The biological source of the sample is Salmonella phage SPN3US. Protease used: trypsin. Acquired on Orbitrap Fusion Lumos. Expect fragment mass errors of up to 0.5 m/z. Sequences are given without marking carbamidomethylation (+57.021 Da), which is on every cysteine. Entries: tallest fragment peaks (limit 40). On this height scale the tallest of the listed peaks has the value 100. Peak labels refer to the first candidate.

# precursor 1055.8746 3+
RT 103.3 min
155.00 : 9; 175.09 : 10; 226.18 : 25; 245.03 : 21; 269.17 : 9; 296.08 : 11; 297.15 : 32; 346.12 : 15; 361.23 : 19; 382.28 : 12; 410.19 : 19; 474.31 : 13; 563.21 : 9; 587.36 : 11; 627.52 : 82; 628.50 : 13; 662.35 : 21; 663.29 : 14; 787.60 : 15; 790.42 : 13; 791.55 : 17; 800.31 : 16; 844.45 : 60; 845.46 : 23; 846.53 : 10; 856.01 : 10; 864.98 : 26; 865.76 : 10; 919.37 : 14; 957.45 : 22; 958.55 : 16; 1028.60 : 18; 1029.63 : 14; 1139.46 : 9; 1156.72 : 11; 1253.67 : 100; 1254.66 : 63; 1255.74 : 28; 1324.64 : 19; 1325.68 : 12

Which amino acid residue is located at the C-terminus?
The residue is arginine (R).

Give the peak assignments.
- 175.09: y1 +R
- 361.23: y3 +SV
- 474.31: y4 +L
- 587.36: y5 +L
- 787.60: y7 +SL
- 844.45: y8 +G
- 957.45: y9 +L
- 1028.60: y10 +A
- 1156.72: y12 +GA
- 1253.67: y13 +P
- 1324.64: y14 +A
- 296.08: b3 +SAH
- 563.21: b6 +PGI
- 662.35: b7 +V
- 790.42: b8 +Q
- 919.37: b9 +E
- 1139.46: b11 +GY
- 800.31: b15^2+
- 864.98: b16^2+ +E
- 791.55: b15-H2O^2+
- 856.01: b16-H2O^2+
- 627.52: y13^2+ or b12^2+
- 845.46: y8 iso1
- 958.55: y9 iso1
- 1029.63: y10 iso1
- 1254.66: y13 iso1
- 1325.68: y14 iso1

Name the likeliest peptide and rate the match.
- SAHPGIVQEGYDETDEIAPGAALGSLLLSVR (prob. 99%)

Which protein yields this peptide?
Putative major capsid protein (SPN3US_0075, G5DEG8), residues 273 to 303.

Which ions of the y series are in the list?
y1, y3, y4, y5, y7, y8, y9, y10, y12, y13 and y14.